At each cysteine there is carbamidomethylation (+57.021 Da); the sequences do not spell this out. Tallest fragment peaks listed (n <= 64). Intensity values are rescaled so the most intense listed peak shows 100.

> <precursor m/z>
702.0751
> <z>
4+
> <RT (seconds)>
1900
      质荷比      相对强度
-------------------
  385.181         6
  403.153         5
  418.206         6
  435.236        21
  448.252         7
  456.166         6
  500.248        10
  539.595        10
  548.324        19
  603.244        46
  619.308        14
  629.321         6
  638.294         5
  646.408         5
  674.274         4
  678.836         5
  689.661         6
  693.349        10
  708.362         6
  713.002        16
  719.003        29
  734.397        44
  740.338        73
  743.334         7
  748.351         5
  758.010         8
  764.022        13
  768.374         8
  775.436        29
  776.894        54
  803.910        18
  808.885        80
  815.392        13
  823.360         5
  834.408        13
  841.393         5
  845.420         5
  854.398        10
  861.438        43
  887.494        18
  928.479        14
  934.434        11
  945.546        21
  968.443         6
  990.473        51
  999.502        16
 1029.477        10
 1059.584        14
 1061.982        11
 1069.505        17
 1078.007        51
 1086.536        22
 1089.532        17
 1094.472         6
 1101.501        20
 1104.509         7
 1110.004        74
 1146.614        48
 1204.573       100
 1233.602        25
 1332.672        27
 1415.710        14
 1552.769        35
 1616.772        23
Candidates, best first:
  ITADDAPGETW[Dioxidation]HM[Oxidation]VFSHQGEIPYR | 0.70
  ITADDAPGETW[Dioxidation]H[Oxidation]MVFSHQGEIPYR | 0.15
The site of the modification is ambiguous.
Ions assigned (best match): 435.236 y3+; 548.324 y4+; 999.502 y8+; 500.248 y8++; 1086.536 y9+; 1233.602 y10+; 1332.672 y11+; 1616.772 y13+; 808.885 y13++; 539.595 y13+++; 968.443 y15++; 1110.004 y18++; 740.338 y18+++; 764.022 y19+++; 823.360 b22+++; 418.206 y3-NH3+; 845.420 y7-NH3+; 1069.505 y9-NH3+; 1415.710 y12-CH4SO+; 1552.769 y13-CH4SO+; 1078.007 y18-CH4SO++; 1101.501 y18-NH3++; 603.244 internal PGETW[Dioxidation]

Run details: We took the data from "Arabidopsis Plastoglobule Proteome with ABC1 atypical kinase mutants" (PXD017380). Species of origin: Arabidopsis thaliana. Experimental condition: strain: Col-0; time: 2.5 weeks growth; medium: soil, 16 hour photoperiod. Proteolysis was carried out with trypsin. Tandem mass spectra were obtained on Q Exactive.